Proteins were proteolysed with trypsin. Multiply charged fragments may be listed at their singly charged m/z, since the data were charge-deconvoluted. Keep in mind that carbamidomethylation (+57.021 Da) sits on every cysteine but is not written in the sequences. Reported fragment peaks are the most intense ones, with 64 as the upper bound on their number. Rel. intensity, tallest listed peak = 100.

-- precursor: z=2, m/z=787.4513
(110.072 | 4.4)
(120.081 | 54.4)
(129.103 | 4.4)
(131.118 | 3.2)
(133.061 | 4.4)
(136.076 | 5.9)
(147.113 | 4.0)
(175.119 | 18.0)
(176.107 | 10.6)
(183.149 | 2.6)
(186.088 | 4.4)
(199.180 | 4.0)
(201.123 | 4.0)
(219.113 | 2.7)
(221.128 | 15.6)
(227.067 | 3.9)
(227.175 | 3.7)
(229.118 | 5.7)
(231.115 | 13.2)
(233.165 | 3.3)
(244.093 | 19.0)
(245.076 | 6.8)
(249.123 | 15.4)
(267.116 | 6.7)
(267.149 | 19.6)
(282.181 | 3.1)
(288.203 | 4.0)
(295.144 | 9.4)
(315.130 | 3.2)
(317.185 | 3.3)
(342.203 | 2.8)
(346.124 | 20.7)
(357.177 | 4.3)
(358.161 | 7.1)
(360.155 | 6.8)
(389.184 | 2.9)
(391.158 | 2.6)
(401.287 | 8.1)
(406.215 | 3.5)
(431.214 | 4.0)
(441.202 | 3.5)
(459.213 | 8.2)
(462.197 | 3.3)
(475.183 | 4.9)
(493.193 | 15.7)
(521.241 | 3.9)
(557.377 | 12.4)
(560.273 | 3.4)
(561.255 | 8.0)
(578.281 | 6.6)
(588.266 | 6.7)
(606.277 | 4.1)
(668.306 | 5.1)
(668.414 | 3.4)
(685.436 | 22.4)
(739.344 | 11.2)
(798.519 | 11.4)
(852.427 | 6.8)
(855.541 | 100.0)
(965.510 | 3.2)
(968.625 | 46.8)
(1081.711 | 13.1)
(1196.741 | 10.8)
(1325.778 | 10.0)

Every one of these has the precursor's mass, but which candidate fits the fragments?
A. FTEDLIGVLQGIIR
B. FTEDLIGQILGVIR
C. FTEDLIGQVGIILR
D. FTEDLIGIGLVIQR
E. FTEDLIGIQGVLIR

E.

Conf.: 99%
Ions assigned: 120.081 is F immonium, 175.119 is y1, 186.088 is internal QG, 199.180 is internal LI-CO, 201.123 is internal DL-CO, 221.128 is a2, 227.067 is internal ED-H2O, 227.175 is internal LI, 229.118 is internal DL, 231.115 is b2-H2O, 245.076 is internal ED, 249.123 is b2, 288.203 is y2, 342.203 is internal DLI, 346.124 is internal TED, 358.161 is internal EDL, 360.155 is b3-H2O, 401.287 is y3, 475.183 is b4-H2O, 493.193 is b4, 557.377 is y5, 578.281 is a5, 588.266 is b5-H2O, 606.277 is b5, 668.414 is y6-NH3, 685.436 is y6, 798.519 is y7, 855.541 is y8, 968.625 is y9, 1081.711 is y10, 1196.741 is y11, 1325.778 is y12